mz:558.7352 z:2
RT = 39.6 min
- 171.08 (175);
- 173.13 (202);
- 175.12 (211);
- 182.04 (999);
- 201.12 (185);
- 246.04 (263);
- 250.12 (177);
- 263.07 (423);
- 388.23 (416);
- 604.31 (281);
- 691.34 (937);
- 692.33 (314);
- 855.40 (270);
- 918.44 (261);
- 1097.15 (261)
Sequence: DM(ox)YSSEVNR
Chance of being right: 80%
Could also be: DM(ox)YSTDVNR - 10%
Assigned peaks for the leading candidate: y6 = 691.34 | b2 = 263.07 | y3 = 388.23 | y5 = 604.31 | y1 = 175.12

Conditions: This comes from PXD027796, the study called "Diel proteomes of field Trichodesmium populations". Sample details: organism: Trichodesmium; material: colonies of mixed morphology; setting: open ocean surface, subtropical Atlantic; extract: SDS protein extract, tryptic digest. Peptides were produced with trypsin as the protease. Data were collected on Q Exactive HF.